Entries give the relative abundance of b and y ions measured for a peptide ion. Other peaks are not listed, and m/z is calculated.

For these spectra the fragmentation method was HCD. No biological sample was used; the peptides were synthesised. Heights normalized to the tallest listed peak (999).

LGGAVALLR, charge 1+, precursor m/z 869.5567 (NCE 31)
m=175.119 i=999 y1
m=288.203 i=170 y2
m=299.171 i=260 b4
m=398.240 i=260 b5
m=469.277 i=629 b6
m=582.361 i=529 b7
m=695.445 i=130 b8

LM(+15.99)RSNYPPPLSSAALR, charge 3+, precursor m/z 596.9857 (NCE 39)
m=175.119 i=180 y1
m=261.127 i=20 b2
m=288.203 i=20 y2
m=309.655 i=40 b5^2
m=359.240 i=40 y3
m=391.187 i=60 b6^2
m=407.743 i=100 y8^2
m=430.277 i=60 y4
m=439.713 i=90 b7^2
m=456.269 i=330 y9^2
m=488.239 i=50 b8^2
m=504.260 i=20 b4
m=504.795 i=50 y10^2
m=517.309 i=110 y5
m=536.766 i=10 b9^2
m=586.327 i=20 y11^2
m=604.341 i=410 y6
m=618.303 i=290 b5
m=781.366 i=480 b6
m=814.478 i=999 y8
m=878.419 i=20 b7
m=911.531 i=729 y9
m=1008.584 i=80 y10

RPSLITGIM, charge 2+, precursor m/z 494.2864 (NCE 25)
m=150.058 i=629 y1
m=263.142 i=70 y2
m=320.164 i=20 y3
m=334.708 i=10 b6^2
m=363.219 i=110 b7^2
m=419.761 i=80 b8^2
m=421.212 i=40 y4
m=454.277 i=30 b4
m=567.361 i=140 b5
m=668.409 i=130 b6
m=725.430 i=999 b7
m=838.515 i=849 b8

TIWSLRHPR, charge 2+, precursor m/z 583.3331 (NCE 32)
m=175.119 i=999 y1
m=215.139 i=454 b2
m=272.172 i=869 y2
m=339.712 i=104 y5^2
m=383.228 i=182 y6^2
m=401.218 i=104 b3
m=409.231 i=545 y3
m=476.267 i=610 y7^2
m=488.250 i=91 b4
m=496.277 i=104 b8^2
m=757.436 i=467 b6
m=765.448 i=182 y6
m=894.494 i=467 b7
m=951.527 i=260 y7
m=991.547 i=117 b8